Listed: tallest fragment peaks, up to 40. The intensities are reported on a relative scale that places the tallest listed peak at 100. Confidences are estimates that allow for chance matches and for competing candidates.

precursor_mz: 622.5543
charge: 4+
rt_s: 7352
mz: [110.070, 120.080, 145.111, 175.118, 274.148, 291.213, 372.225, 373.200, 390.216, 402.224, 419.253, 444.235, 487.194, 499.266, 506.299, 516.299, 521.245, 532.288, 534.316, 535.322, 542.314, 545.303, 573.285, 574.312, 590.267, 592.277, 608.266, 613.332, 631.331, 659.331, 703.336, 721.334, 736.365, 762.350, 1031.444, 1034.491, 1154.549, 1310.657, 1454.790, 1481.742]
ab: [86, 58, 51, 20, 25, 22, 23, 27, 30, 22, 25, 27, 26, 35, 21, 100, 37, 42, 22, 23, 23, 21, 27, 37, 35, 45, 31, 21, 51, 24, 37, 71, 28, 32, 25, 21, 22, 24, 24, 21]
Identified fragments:
175.118 y1
390.216 y3
521.245 y4
592.277 y5
721.334 y6
613.332 b8^2
110.070 immonium H
120.080 immonium F
145.111 tag ion
Top hit: [+144.1021]-LYLWSFRDEGAFHEAMTNR
Certainty: very likely
Share of listed intensity explained: 31%
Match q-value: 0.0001
Species: Acidithiobacillus ferrooxidans
Residues the ladder does not order: L1-D8, E9-H13, T17-N18

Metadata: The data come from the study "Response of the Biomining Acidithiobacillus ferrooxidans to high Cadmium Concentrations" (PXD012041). Origin (species): Acidithiobacillus ferrooxidans ATCC 53993. The sample: strain: ATCC 53993; material: cells; itraq mix: control (114), adapted to 100 mM CdSO4 (115), 60 min shock in 75 mM CdSO4 (116). Digestion enzyme: trypsin. The data come from TripleTOF 5600.